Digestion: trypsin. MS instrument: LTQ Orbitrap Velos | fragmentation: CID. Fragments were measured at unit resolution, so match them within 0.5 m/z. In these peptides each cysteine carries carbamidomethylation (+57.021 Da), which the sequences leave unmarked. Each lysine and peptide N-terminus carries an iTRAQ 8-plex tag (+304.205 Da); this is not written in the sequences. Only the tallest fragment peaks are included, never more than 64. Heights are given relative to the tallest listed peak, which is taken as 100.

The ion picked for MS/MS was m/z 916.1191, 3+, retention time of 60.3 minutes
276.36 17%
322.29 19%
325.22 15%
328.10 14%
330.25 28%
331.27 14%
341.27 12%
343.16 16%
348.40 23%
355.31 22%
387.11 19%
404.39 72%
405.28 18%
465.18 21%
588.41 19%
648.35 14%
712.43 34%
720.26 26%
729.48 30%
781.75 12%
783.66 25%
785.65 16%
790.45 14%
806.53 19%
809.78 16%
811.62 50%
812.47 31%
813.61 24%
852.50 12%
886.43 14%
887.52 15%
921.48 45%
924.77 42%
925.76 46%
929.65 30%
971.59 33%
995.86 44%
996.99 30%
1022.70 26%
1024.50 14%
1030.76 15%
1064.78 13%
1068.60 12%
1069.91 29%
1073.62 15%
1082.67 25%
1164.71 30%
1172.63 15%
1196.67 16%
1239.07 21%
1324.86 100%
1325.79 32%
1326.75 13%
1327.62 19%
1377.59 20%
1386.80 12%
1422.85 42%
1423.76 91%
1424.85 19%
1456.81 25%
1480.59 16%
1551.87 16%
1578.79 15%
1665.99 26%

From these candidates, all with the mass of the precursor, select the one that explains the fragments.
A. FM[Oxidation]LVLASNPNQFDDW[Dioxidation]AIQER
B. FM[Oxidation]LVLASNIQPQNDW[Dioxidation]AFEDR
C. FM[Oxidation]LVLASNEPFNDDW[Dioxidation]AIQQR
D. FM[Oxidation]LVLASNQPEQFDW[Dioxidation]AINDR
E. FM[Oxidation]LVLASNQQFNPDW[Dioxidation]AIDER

Chosen: D (FM[Oxidation]LVLASNQPEQFDW[Dioxidation]AINDR). Tally of matched b and y ions: 7 for A, 6 for B, 9 for C, 13 for D and 8 for E.

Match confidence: 0.90
Peaks accounted for: y3 404.39, y3 isotope 405.28, y5 588.41, a4 783.66, y6 806.53, b4 811.62, b4 isotope 812.47, y7 921.48, b5 924.77, b6 995.86, b6 isotope 996.99, b7-H2O 1064.78, y8 1068.60, b7 1082.67, y9 1196.67, b9 1324.86, y11 1422.85